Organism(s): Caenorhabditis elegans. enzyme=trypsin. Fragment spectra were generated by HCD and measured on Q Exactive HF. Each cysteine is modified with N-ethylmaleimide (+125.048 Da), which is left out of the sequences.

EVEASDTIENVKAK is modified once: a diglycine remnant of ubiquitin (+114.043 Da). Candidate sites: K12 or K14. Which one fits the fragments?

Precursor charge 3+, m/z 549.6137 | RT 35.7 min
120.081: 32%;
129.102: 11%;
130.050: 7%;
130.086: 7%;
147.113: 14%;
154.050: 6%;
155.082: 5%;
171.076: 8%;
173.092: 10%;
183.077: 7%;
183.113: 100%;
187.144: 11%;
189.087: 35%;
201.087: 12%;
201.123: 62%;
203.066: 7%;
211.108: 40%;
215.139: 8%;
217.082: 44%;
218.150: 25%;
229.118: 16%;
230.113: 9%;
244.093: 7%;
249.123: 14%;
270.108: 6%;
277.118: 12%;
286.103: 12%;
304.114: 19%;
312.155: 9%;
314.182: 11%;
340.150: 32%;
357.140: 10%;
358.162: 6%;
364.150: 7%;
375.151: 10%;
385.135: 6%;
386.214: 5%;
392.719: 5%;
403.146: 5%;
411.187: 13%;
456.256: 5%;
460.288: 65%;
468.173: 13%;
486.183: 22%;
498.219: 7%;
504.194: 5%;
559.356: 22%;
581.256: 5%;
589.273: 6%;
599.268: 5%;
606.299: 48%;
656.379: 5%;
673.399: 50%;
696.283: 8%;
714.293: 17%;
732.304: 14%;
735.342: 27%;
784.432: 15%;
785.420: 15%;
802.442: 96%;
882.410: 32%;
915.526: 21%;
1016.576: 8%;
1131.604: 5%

The ions y(1)+ at 147.113 and y(2)+ at 218.150 fit K12 and not K14. K12 carries the modification: EVEASDTIENVK[+114.0429]AK.

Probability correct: 99%
Explained peaks: 147.113 -> y(1)+ | 218.150 -> y(2)+ | 460.288 -> y(3)+ | 559.356 -> y(4)+ | 673.399 -> y(5)+ | 802.442 -> y(6)+ | 915.526 -> y(7)+ | 1016.576 -> y(8)+ | 1131.604 -> y(9)+ | 229.118 -> b(2)+ | 358.162 -> b(3)+ | 732.304 -> b(7)+ | 129.102 -> y(1)-H2O+ | 130.086 -> y(1)-NH3+ | 656.379 -> y(5)-NH3+ | 784.432 -> y(6)-H2O+ | 785.420 -> y(6)-NH3+ | 392.719 -> y(6)-H2O++ | 211.108 -> b(2)-H2O+ | 340.150 -> b(3)-H2O+ | 411.187 -> b(4)-H2O+ | 498.219 -> b(5)-H2O+ | 714.293 -> b(7)-H2O+ | 201.123 -> a(2)+ | 173.092 -> internal EA-CO | 183.077 -> internal EA-H2O | 187.144 -> internal TI-CO | 189.087 -> internal DT-CO | 201.087 -> internal EA | 203.066 -> internal SD | 215.139 -> internal TI | 217.082 -> internal DT | 244.093 -> internal EN | 286.103 -> internal SDT-H2O | 304.114 -> internal SDT | 314.182 -> internal K[+114.0429]A | 375.151 -> internal ASDT | 403.146 -> internal EASD | 456.256 -> internal NVK[+114.0429]